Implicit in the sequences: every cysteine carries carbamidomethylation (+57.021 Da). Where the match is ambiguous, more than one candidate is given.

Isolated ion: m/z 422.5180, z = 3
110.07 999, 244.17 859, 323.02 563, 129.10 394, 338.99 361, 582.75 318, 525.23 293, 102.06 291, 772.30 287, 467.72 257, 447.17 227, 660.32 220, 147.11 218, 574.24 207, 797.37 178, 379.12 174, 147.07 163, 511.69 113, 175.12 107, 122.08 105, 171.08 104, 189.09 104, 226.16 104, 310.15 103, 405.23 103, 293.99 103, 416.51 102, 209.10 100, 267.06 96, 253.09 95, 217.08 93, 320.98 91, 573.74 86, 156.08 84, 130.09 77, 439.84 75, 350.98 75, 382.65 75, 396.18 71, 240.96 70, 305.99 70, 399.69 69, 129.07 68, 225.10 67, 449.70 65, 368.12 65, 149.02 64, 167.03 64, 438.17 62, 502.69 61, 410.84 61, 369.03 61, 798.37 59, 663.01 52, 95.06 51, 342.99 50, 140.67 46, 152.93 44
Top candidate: TDDHHGTEEPK, almost certain
Formula: C51H76N16O22; Calculated monoisotopic mass: 1264.5320 Da; Explained intensity: 58%; Protein: Zinc finger protein 281 (ZNF281, Q9Y2X9); Location: 203-213; Taxon: Homo sapiens; Stretches of unproven order: G6-T7
Assignments: immonium E = 102.06 | immonium H = 110.07 | y1-18 = 129.10 | y1-17 = 130.09 | y1 = 147.11 | a2 = 189.09 | b2 = 217.08 | internal-DH-28 = 225.10 | y2-18 = 226.16 | y2 = 244.17 | internal-DH = 253.09 | internal-DDH = 368.12 | b7(2+) = 382.65 | p-18(3+) = 416.51 | b8-18(2+) = 438.17 | b8(2+) = 447.17 | y8(2+) = 467.72 | b9-18(2+) = 502.69 | b9(2+) = 511.69 | y9(2+) = 525.23 | y10-18(2+) = 573.74 | y10(2+) = 582.75 | y6 = 660.32 | y7 = 797.37

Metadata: Species of origin: Homo sapiens. Sample conditions: strain: U2OS; treatment: hydroxyurea; time: 24 h; extract: His10-SUMO-2 conjugate purification (denaturing). Proteolysis: trypsin. Fragmentation mode: HCD.